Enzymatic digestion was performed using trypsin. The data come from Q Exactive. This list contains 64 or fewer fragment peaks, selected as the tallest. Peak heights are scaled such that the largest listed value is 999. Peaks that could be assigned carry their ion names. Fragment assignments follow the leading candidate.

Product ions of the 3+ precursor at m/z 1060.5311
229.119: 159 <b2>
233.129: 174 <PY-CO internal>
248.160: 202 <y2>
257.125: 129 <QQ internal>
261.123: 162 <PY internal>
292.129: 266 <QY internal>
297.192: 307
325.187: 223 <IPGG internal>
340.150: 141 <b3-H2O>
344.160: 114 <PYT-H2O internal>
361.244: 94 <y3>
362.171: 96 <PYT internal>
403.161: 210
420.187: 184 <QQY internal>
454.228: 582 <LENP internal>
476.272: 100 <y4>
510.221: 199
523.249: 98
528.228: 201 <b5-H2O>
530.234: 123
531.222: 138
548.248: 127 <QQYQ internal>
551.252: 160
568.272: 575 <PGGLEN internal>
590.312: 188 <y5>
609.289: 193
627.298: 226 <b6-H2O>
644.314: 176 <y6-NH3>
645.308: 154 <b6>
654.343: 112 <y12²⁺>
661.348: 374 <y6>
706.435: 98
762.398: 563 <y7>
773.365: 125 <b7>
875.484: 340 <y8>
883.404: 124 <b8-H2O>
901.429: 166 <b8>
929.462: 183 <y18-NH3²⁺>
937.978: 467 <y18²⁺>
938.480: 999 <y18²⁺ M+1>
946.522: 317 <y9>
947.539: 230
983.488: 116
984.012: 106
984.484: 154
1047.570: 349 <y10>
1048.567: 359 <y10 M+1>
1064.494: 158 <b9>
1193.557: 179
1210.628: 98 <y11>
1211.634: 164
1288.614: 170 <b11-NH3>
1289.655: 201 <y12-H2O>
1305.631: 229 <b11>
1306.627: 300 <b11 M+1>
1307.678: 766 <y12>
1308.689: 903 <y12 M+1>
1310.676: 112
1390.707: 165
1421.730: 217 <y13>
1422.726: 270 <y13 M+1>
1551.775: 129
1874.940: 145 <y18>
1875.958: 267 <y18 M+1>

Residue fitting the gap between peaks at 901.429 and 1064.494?
They sit 163.065 apart, and that matches tyrosine (Y) (residue mass 163.063).

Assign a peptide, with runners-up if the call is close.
{"EVESTVQQYQIPGGLENPYTALTANDLTK": "99%"}

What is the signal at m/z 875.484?
Peak m/z 875.484 -> y8: the last 8 residues (LTANDLTK), charge 1+.